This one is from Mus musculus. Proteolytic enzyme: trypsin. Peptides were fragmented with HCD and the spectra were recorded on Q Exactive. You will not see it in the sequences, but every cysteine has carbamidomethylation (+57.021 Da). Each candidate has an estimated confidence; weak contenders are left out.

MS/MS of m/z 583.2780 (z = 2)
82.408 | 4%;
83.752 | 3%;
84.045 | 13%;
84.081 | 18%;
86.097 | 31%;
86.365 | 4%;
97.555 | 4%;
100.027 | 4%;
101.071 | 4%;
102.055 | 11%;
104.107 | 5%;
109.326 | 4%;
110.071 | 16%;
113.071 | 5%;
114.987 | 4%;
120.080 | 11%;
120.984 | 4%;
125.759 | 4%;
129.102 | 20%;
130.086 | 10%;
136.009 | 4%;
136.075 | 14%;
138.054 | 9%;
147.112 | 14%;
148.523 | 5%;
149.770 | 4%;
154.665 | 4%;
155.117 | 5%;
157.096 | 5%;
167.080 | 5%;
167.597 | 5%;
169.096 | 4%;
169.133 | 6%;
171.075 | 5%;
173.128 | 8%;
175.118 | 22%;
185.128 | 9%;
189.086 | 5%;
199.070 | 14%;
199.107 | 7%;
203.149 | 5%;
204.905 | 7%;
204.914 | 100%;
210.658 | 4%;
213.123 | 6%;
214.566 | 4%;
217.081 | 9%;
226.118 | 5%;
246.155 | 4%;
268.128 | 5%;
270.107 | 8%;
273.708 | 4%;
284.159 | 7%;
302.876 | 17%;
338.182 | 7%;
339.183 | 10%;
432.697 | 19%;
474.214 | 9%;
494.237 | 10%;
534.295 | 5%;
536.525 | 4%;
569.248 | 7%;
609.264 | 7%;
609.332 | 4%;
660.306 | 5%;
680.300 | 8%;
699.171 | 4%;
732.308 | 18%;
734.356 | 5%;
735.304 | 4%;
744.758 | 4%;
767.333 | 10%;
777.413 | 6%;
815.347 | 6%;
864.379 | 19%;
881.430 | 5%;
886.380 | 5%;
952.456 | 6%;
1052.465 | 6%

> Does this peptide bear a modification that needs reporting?
No modification to report.

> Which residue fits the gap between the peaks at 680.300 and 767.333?
gap=87.033; residue=serine (S); residue mass=87.032

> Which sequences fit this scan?
LSTPSADMSTR 99%

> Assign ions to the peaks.
y1 = 175.118; y4 = 494.237; y5 = 609.264; y6 = 680.300; y7 = 767.333; y8 = 864.379; y8++ = 432.697; y10 = 1052.465; y9-H2O++ = 474.214; b3-H2O = 284.159; a2 = 173.128; immonium L/I = 86.097

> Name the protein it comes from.
Methylcrotonoyl-CoA carboxylase subunit alpha, mitochondrial (Mccc1, Q99MR8), residues 401 to 411.

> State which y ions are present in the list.
y1, y4, y5, y6, y7, y8 and y10.

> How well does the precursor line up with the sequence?
Theory gives m/z 583.2795; the error is then -2.6 ppm.